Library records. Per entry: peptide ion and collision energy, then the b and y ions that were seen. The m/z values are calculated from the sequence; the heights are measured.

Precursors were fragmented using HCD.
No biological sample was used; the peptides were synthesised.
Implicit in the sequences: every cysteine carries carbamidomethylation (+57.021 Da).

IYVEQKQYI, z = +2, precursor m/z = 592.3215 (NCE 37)
<mz>132.102</mz><i>0.250</i> (y1)
<mz>277.155</mz><i>1.000</i> (b2)
<mz>295.165</mz><i>0.170</i> (y2)
<mz>340.192</mz><i>0.020</i> (y5²⁺)
<mz>376.223</mz><i>0.110</i> (b3)
<mz>423.224</mz><i>0.070</i> (y3)
<mz>505.266</mz><i>0.040</i> (b4)
<mz>551.319</mz><i>0.300</i> (y4)
<mz>633.324</mz><i>0.040</i> (b5)
<mz>679.377</mz><i>0.080</i> (y5)
<mz>761.419</mz><i>0.040</i> (b6)
<mz>808.420</mz><i>0.080</i> (y6)
<mz>889.478</mz><i>0.170</i> (b7)
<mz>907.488</mz><i>0.110</i> (y7)
<mz>1070.552</mz><i>0.030</i> (y8)

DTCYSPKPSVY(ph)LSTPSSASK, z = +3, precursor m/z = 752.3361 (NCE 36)
<mz>147.113</mz><i>0.120</i> (y1)
<mz>217.082</mz><i>0.140</i> (b2)
<mz>234.145</mz><i>0.220</i> (y2)
<mz>288.653</mz><i>0.050</i> (y6²⁺)
<mz>305.182</mz><i>0.130</i> (y3)
<mz>377.113</mz><i>0.170</i> (b3)
<mz>392.214</mz><i>0.140</i> (y4)
<mz>479.246</mz><i>0.080</i> (y5)
<mz>576.299</mz><i>1.000</i> (y6)
<mz>677.346</mz><i>0.230</i> (y7)
<mz>702.326</mz><i>0.370</i> (y13²⁺)
<mz>764.378</mz><i>0.390</i> (y8)
<mz>766.374</mz><i>0.040</i> (y14²⁺)
<mz>814.900</mz><i>0.110</i> (y15²⁺)
<mz>858.416</mz><i>0.070</i> (y16²⁺)
<mz>877.463</mz><i>0.160</i> (y9)
<mz>1120.492</mz><i>0.110</i> (y10)
<mz>1135.509</mz><i>0.040</i> (b10)
<mz>1219.561</mz><i>0.030</i> (y11)
<mz>1306.593</mz><i>0.040</i> (y12)
<mz>1403.645</mz><i>0.210</i> (y13)

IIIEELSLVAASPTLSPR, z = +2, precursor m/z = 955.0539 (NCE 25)
<mz>227.175</mz><i>0.050</i> (b2)
<mz>272.172</mz><i>0.150</i> (y2)
<mz>340.259</mz><i>0.030</i> (b3)
<mz>359.204</mz><i>0.200</i> (y3)
<mz>469.302</mz><i>0.040</i> (b4)
<mz>472.288</mz><i>0.030</i> (y4)
<mz>598.345</mz><i>0.200</i> (b5)
<mz>670.388</mz><i>0.610</i> (y6)
<mz>711.429</mz><i>0.140</i> (b6)
<mz>757.420</mz><i>0.800</i> (y7)
<mz>798.461</mz><i>0.170</i> (b7)
<mz>828.457</mz><i>0.680</i> (y8)
<mz>898.512</mz><i>0.020</i> (y17²⁺)
<mz>899.495</mz><i>1.000</i> (y9)
<mz>911.545</mz><i>0.150</i> (b8)
<mz>998.563</mz><i>0.790</i> (y10)
<mz>1010.613</mz><i>0.390</i> (b9)
<mz>1081.650</mz><i>0.230</i> (b10)
<mz>1111.647</mz><i>0.210</i> (y11)
<mz>1152.688</mz><i>0.130</i> (b11)
<mz>1198.679</mz><i>0.280</i> (y12)
<mz>1239.719</mz><i>0.070</i> (b12)
<mz>1311.763</mz><i>0.100</i> (y13)
<mz>1440.806</mz><i>0.050</i> (y14)
<mz>1569.848</mz><i>0.030</i> (y15)
<mz>1682.932</mz><i>0.020</i> (y16)

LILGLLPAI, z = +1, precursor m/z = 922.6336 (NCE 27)
<mz>227.175</mz><i>0.090</i> (b2)
<mz>300.192</mz><i>0.350</i> (y3)
<mz>340.259</mz><i>0.080</i> (b3)
<mz>397.281</mz><i>0.700</i> (b4)
<mz>413.276</mz><i>0.200</i> (y4)
<mz>510.365</mz><i>1.000</i> (b5)
<mz>623.449</mz><i>0.250</i> (b6)
<mz>791.539</mz><i>0.090</i> (b8)

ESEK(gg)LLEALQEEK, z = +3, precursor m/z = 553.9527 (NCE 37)
<mz>147.113</mz><i>0.420</i> (y1)
<mz>217.082</mz><i>0.100</i> (b2)
<mz>276.155</mz><i>0.360</i> (y2)
<mz>405.198</mz><i>0.450</i> (y3)
<mz>533.257</mz><i>0.560</i> (y4)
<mz>588.262</mz><i>0.050</i> (b4)
<mz>628.330</mz><i>0.060</i> (b10²⁺)
<mz>646.341</mz><i>0.650</i> (y5)
<mz>701.346</mz><i>0.180</i> (b5)
<mz>717.378</mz><i>1.000</i> (y6)
<mz>814.430</mz><i>0.090</i> (b6)
<mz>846.420</mz><i>0.790</i> (y7)
<mz>959.504</mz><i>0.230</i> (y8)
<mz>1072.589</mz><i>0.060</i> (y9)

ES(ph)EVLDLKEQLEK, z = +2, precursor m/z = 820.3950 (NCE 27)
<mz>147.113</mz><i>0.410</i> (y1)
<mz>276.155</mz><i>0.270</i> (y2)
<mz>389.239</mz><i>0.160</i> (y3)
<mz>517.298</mz><i>0.270</i> (y4)
<mz>525.159</mz><i>0.140</i> (b4)
<mz>558.319</mz><i>0.230</i> (y9²⁺)
<mz>607.853</mz><i>0.290</i> (y10²⁺)
<mz>646.341</mz><i>0.490</i> (y5)
<mz>672.374</mz><i>0.240</i> (y11²⁺)
<mz>774.436</mz><i>0.550</i> (y6)
<mz>887.520</mz><i>0.850</i> (y7)
<mz>1002.547</mz><i>0.880</i> (y8)
<mz>1115.631</mz><i>1.000</i> (y9)
<mz>1214.699</mz><i>0.110</i> (y10)

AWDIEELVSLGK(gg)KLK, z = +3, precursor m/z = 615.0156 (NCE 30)
<mz>147.113</mz><i>0.030</i> (y1)
<mz>258.124</mz><i>0.270</i> (b2)
<mz>260.197</mz><i>0.020</i> (y2)
<mz>373.151</mz><i>0.120</i> (b3)
<mz>388.292</mz><i>0.020</i> (y3)
<mz>444.287</mz><i>0.030</i> (y7²⁺)
<mz>493.821</mz><i>0.020</i> (y8²⁺)
<mz>550.364</mz><i>0.030</i> (y9²⁺)
<mz>614.885</mz><i>0.100</i> (y10²⁺)
<mz>630.430</mz><i>0.010</i> (y4)
<mz>679.406</mz><i>0.210</i> (y11²⁺)
<mz>687.451</mz><i>0.090</i> (y5)
<mz>735.948</mz><i>0.230</i> (y12²⁺)
<mz>793.462</mz><i>1.000</i> (y13²⁺)
<mz>800.535</mz><i>0.040</i> (y6)
<mz>886.501</mz><i>0.070</i> (y14²⁺)
<mz>887.567</mz><i>0.180</i> (y7)
<mz>986.636</mz><i>0.080</i> (y8)
<mz>1099.720</mz><i>0.030</i> (y9)
<mz>1228.762</mz><i>0.020</i> (y10)

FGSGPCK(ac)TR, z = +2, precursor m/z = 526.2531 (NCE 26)
<mz>175.119</mz><i>0.090</i> (y1)
<mz>205.097</mz><i>0.440</i> (b2)
<mz>276.167</mz><i>0.230</i> (y2)
<mz>292.129</mz><i>0.210</i> (b3)
<mz>349.151</mz><i>0.110</i> (b4)
<mz>352.181</mz><i>0.980</i> (y5²⁺)
<mz>380.692</mz><i>0.660</i> (y6²⁺)
<mz>424.208</mz><i>1.000</i> (y7²⁺)
<mz>446.272</mz><i>0.190</i> (y3)
<mz>452.719</mz><i>0.370</i> (y8²⁺)
<mz>606.303</mz><i>0.220</i> (y4)
<mz>703.356</mz><i>0.900</i> (y5)
<mz>760.377</mz><i>0.710</i> (y6)
<mz>776.340</mz><i>0.020</i> (b7)
<mz>847.409</mz><i>0.430</i> (y7)
<mz>904.431</mz><i>0.480</i> (y8)